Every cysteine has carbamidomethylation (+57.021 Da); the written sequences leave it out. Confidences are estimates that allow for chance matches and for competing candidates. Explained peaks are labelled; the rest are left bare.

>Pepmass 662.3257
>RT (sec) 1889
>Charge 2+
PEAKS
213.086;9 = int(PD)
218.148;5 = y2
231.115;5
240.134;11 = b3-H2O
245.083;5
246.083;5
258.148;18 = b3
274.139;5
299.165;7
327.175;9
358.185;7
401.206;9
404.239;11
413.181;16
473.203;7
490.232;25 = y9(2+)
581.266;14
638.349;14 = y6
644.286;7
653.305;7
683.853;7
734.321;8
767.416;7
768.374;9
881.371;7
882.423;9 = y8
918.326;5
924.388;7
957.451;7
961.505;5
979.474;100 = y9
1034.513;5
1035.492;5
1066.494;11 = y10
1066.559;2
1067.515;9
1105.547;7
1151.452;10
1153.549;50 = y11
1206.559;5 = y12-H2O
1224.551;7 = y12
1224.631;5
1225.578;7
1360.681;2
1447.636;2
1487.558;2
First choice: VASSPDEAYSVAK
Estimated confidence: 0.99
Also possible: none found
Modifications: none | Molecular formula: C57H90N14O22 | Share of listed intensity explained: 54% | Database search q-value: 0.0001 | Protein match: Succinate--CoA ligase [ADP-forming] subunit beta, mitochondrial (SUCLA2, A0A8C7NPP9)

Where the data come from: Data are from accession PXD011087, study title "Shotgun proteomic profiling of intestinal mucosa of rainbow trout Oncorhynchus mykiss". Source species: Oncorhynchus mykiss. Digest: trypsin. Tandem mass spectra were obtained on TripleTOF 5600.